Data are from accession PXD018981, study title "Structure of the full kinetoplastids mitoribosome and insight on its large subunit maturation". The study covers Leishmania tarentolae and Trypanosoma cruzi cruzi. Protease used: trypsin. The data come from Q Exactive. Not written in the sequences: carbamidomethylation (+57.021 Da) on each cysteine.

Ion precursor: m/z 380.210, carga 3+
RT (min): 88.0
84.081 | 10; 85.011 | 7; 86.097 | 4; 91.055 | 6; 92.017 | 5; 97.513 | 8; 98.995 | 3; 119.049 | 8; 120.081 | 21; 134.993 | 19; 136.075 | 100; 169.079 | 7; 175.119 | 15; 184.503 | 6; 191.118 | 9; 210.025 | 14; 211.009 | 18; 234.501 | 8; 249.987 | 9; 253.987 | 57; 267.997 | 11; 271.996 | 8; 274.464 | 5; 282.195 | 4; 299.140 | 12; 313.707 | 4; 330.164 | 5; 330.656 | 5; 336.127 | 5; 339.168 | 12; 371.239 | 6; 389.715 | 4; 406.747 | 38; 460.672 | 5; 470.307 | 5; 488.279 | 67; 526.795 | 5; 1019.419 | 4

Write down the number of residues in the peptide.
It contains 8 residues.

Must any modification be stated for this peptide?
No modification to report.

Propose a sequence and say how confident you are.
1. YYWRVPVR | 99%

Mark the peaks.
136.075 → imm Y
488.279 → y7++
406.747 → y6++
175.119 → y1
299.140 → a2
371.239 → y3
470.307 → y4
313.707 → y5++

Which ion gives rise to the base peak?
m/z 136.075 represents imm Y, namely the immonium ion of tyrosine.

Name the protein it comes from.
Putative mitochondrial RNA binding complex 1 subunit (C3747_12g297, A0A2V2XDL6, Trypanosoma cruzi), residues 272 to 279; number of other genes with the same peptide: 2.

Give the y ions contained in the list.
y1, y3, y4, y5, y6 and y7.

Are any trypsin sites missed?
1; cleavage was missed after R4.